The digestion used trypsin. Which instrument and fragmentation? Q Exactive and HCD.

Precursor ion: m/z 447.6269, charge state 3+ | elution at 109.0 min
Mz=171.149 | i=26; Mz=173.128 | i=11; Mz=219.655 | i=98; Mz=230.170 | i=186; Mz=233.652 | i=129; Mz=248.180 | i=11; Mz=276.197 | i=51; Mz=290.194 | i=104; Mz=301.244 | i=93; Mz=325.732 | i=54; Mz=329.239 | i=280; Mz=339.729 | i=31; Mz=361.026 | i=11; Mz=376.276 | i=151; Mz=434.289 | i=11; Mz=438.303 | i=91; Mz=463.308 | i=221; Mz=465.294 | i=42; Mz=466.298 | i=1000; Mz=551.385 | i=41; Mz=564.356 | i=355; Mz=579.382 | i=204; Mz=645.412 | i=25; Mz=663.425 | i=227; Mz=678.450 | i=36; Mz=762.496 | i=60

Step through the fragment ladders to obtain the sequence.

The precursor appears at m/z 447.6269 with charge 3+; its neutral mass is 1339.859 Da.

y series, C-terminal residue first, counted from water plus a proton (19.018):
y1 376.276: +357.258 = K(+229.16)
y2 463.308: +87.032 = S
y3 564.356: +101.048 = T
y4 663.425: +99.069 = V
y5 762.496: +99.071 = V
Whole peptide (MH+) minus the last y ion: 578.37 = unidentified residues

In the b series, reading runs from the N-terminus and begins at a proton (1.007):
b1 329.239: +328.232 = V with the terminal +229.16
b2 466.298: +137.059 = H
b3 579.382: +113.084 = L/I
b4 678.450: +99.068 = V

The assignment is [TMT6plex]-VHIVVTSK[TMT6plex], and calculation gives its mass as 1339.859 Da. The steps do not tell L from I, so the letters chosen there are not shown by the ladders.

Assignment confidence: 0.99
Fragment ions:
466.298 b(2)
564.356 y(3)
329.239 b(1)
663.425 y(4)
463.308 y(2)
579.382 b(3)
230.170 intact tag
376.276 y(1)
233.652 b(2)^2
290.194 b(3)^2
301.244 a(1)
438.303 a(2)
762.496 y(5)
551.385 a(3)
678.450 b(4)
339.729 b(4)^2
645.412 y(4)-H2O